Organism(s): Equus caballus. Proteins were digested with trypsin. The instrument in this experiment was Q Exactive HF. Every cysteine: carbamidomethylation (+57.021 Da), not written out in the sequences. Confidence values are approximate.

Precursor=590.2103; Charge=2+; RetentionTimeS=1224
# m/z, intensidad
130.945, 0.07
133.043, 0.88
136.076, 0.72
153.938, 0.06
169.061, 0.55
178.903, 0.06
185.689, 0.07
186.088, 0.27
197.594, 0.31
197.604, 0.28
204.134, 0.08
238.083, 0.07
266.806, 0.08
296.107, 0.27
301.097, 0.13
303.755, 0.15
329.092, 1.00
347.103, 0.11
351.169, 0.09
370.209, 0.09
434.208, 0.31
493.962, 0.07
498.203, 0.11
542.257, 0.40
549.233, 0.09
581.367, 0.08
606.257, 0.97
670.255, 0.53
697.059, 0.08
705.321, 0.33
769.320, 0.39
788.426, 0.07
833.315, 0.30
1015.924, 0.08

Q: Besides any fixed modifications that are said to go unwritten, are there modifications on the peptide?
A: Yes, list oxidation on M7 and oxidation on M8.

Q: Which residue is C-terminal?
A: Lysine, K.

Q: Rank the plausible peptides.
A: EGCYGDM[Oxidation]M[Oxidation]GK (99%)

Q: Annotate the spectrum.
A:
mz,ion
133.043,immonium C(cam)
136.076,immonium Y
169.061,b2-18
204.134,y2
329.092,b3-18
347.103,b3
351.169,y3
434.208,y4-64
498.203,y4
549.233,y5-64
606.257,y6-64
670.255,y6
769.320,y7-64
833.315,y7

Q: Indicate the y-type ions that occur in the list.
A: y2, y3, y4, y6 and y7.